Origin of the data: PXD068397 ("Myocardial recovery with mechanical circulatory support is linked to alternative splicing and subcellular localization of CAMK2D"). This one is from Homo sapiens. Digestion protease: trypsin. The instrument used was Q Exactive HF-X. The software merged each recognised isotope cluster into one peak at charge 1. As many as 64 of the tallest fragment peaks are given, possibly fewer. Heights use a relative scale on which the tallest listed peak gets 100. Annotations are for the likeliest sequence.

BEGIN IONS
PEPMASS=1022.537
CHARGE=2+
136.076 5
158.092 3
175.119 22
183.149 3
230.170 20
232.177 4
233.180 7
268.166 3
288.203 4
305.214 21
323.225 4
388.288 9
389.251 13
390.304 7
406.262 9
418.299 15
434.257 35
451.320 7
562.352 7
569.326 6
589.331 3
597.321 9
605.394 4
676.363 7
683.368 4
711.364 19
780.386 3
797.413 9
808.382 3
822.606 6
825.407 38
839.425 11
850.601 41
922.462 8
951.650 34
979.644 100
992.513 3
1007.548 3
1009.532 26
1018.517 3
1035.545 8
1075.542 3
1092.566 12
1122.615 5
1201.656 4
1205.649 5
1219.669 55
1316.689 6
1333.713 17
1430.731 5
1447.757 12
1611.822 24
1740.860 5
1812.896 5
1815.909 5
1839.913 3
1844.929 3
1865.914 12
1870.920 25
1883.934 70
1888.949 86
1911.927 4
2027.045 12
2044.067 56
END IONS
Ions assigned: 175.119 y1 +R | 288.203 y2 +L | 389.251 y3 +T | 589.331 y5 +AE | 676.363 y6 +S | 839.425 y7 +Y | 1009.532 y9 +GL | 1122.615 y10 +I | 1219.669 y11 +P | 1333.713 y12 +N | 1447.757 y13 +N | 434.257 b1 +[TMTpro]-Q[Deamidated] | 597.321 b2 +Y | 711.364 b3 +N | 825.407 b4 +N | 922.462 b5 +P | 1035.545 b6 +I | 1092.566 b7 +G | 1205.649 b8 +L | 158.092 y1-NH3 | 992.513 y9-NH3 | 1201.656 y11-H2O | 1316.689 y12-NH3 | 1430.731 y13-NH3 | 808.382 b4-NH3 | 1018.517 b6-NH3 | 1075.542 b7-NH3 | 406.262 a1 | 569.326 a2 | 683.368 a3 | 797.413 a4 | 1007.548 a6 | 2044.067 p | 268.166 int PIG | 136.076 Imm-Y | 305.214 tag ion
Peptide matches:
#1 [TMTpro]-Q[Deamidated]YNNPIGLYSAETLR	secure, 99%
Calculated mass: 2043.0598 Da
Intensity explained: 46%
Bonds covered: 13 of 14
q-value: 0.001
From protein: LIM domain-binding protein 3 (LDB3, O75112)
Protein positions: 194-208
Organism: Homo sapiens